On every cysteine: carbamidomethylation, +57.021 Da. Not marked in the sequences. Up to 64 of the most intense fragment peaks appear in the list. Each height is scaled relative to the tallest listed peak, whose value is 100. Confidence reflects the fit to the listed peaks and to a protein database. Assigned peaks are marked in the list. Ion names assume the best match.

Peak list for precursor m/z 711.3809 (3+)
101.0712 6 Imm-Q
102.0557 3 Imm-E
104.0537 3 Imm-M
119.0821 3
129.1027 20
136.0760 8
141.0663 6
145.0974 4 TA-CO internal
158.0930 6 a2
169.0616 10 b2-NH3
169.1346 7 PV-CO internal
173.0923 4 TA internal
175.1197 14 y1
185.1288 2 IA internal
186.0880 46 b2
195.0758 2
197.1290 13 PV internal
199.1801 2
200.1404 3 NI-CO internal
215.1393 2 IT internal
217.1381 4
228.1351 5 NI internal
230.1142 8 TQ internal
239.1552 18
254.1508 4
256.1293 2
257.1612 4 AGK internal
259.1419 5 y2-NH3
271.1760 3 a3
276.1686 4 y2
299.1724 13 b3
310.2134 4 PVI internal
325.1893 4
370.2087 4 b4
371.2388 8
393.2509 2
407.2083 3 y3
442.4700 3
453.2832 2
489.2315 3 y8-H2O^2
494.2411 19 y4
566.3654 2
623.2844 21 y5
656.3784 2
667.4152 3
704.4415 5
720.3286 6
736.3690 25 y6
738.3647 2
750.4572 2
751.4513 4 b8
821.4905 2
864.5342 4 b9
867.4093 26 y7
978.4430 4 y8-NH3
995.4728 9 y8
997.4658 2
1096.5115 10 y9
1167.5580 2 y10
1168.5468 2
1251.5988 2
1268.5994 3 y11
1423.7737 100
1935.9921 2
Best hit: ANIAGKPVITATQMLESMTR
Match confidence: confident
Calculated mass: 2131.1129 Da
Precursor error: +3.7 ppm
Share of listed intensity explained: 58%
Bond coverage: 15 of 19
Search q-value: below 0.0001

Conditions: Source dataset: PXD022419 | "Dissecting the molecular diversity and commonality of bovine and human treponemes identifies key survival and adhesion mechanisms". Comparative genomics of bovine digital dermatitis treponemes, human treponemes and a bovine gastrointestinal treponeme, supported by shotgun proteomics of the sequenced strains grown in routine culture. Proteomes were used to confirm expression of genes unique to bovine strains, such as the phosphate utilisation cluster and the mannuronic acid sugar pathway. The sample: material: cell pellet. Proteins were cut into peptides with trypsin. Which instrument? Q Exactive.